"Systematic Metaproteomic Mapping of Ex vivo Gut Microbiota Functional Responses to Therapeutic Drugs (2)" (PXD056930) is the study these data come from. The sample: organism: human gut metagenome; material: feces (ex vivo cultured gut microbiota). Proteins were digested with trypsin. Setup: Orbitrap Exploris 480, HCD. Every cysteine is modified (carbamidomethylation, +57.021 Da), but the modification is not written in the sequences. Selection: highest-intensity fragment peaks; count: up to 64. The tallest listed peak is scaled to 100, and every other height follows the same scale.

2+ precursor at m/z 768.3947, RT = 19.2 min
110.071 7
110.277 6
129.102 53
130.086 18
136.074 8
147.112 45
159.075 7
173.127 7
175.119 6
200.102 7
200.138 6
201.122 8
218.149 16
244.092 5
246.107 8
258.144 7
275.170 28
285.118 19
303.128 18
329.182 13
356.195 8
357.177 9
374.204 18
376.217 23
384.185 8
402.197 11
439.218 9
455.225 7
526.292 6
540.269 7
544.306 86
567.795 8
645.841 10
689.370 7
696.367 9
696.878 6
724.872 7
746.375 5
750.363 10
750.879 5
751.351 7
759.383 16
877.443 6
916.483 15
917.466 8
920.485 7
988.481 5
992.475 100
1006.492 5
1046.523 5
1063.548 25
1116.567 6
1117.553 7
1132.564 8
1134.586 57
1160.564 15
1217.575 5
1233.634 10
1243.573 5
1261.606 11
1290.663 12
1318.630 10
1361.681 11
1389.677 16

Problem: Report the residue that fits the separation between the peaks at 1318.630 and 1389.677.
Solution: Observed difference: 71.047. Matching residue: alanine (A). Residue mass: 71.037.

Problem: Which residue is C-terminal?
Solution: K, that is, lysine.

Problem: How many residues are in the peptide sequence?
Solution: 16 amino acid residues.

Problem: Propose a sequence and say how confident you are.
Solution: SGTGVAFTRDPATGAK
Estimated confidence: 0.99

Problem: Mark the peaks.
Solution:
* 992.475 = b10
* 544.306 = y6
* 1134.586 = y11
* 129.102 = y1-H2O
* 147.112 = y1
* 275.170 = y3
* 1063.548 = y10
* 376.217 = y4
* 285.118 = b4-H2O
* 303.128 = b4
* 130.086 = y1-NH3
* 374.204 = a5
* 218.149 = y2
* 1389.677 = b15
* 759.383 = precursor-H2O²⁺
* 916.483 = y9
* 1160.564 = b12
* 329.182 = internal TGVA
* 1290.663 = y13
* 1361.681 = a15
* 1261.606 = b13
* 402.197 = b5
* 645.841 = y13²⁺
* 1318.630 = b14
* 696.367 = y14²⁺
* 201.122 = y2-NH3
* 567.795 = y11²⁺
* 384.185 = b5-H2O
* 1132.564 = a12
* 246.107 = b3
* 455.225 = b6-H2O
* 1117.553 = y11-NH3
* 258.144 = y3-NH3
* 724.872 = y15²⁺
* 159.075 = internal GT
* 1116.567 = y11-H2O
* 877.443 = b9
* 200.138 = y2-H2O
* 526.292 = y6-H2O
* 1046.523 = y10-NH3

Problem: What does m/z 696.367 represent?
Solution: m/z 696.367 is assigned as y14²⁺, that is, the last 14 residues (TGVAFTRDPATGAK), charge 2+.

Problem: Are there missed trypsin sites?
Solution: 1 in total, after R9.